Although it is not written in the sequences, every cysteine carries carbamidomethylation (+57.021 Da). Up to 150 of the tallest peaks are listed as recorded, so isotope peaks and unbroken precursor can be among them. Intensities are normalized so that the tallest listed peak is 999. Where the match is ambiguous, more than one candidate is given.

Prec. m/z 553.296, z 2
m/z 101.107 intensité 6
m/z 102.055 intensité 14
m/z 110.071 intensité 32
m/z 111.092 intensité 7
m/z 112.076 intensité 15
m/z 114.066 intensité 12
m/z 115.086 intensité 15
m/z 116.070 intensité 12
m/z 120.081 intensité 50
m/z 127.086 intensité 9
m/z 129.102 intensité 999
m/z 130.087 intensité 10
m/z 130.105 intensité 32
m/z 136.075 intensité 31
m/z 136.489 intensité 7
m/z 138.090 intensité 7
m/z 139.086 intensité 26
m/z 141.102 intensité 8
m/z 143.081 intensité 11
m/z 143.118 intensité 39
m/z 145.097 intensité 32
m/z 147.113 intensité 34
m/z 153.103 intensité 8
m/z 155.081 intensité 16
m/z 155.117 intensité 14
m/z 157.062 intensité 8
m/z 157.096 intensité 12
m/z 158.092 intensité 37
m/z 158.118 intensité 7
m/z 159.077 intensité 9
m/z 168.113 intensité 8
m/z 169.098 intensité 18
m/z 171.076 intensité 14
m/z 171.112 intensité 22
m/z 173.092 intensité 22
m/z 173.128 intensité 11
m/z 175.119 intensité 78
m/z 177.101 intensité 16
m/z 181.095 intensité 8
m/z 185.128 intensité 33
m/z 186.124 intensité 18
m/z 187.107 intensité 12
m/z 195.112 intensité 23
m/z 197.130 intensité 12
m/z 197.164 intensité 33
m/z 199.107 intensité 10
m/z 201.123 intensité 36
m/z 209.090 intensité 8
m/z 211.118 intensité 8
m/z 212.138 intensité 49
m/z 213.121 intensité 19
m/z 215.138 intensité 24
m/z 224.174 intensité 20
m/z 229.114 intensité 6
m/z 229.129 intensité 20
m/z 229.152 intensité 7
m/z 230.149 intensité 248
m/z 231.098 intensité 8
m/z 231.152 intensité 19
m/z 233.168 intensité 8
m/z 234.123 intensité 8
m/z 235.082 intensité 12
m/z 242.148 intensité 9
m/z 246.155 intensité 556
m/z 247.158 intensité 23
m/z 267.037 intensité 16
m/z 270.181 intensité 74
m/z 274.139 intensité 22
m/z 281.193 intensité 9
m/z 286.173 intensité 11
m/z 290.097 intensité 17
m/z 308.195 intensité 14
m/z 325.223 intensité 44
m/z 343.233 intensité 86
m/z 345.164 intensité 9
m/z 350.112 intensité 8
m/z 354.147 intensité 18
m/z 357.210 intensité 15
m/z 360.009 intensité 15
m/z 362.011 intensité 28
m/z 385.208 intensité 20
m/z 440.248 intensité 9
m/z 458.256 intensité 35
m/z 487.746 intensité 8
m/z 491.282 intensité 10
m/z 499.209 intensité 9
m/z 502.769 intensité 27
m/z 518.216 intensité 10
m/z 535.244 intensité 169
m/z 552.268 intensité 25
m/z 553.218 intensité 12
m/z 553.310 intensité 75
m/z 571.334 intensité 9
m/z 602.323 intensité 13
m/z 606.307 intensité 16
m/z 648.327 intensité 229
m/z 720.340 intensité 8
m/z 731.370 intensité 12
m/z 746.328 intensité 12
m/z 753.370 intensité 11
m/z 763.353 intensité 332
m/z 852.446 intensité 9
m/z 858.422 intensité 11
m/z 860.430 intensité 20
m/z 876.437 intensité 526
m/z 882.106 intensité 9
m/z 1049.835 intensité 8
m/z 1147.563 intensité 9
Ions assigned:
mz,ion
175.119,y1 +R
246.155,y2 +A
535.244,y5 +SSD
648.327,y6 +I
763.353,y7 +D
876.437,y8 +L
502.769,y9++ +K
230.149,b2 +TK
343.233,b3 +L
458.256,b4 +D
571.334,b5 +I
286.173,b5++
860.430,b8 +SSD
158.092,y1-NH3
229.129,y2-NH3
518.216,y5-NH3
746.328,y7-NH3
858.422,y8-H2O
212.138,b2-H2O
213.121,b2-NH3
325.223,b3-H2O
440.248,b4-H2O
173.128,IS-CO internal
201.123,IS internal
290.097,SSD internal
357.210,KLD internal
101.107,immonium K
231.152,b2 iso1
247.158,y2 iso1
Putative peptide: TKLDISSDAR (99%)
PTMs: none
Monoisotopic mass: 1104.5775 Da
Cleavages seen: 7 of 9
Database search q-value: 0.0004
Precursor neutral mass: 1104.577 Da
Order not shown by the fragments: S6-D8

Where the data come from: Taxonomy: Saccharomycopsis capsularis. The study asks whether the tRNA-Leu(CAG) gene retained in Saccharomycopsis yeasts takes part in translation of CUG codons, which are normally read as serine. This dataset holds proteomics of S. capsularis strain CBS5638 grown vegetatively, with peptide fractions and a whole cell lysate analysed to check whether CUG sites are translated as Ser or Leu. Conditions of this sample: strain: CBS5638; material: cells; time: 3 days (vegetative growth); medium: YPD agar. The proteins underwent trypsin digestion. The mass spectrometer was Q Exactive. Where isotope peaks gave a fragment's charge, it was converted to its singly charged m/z.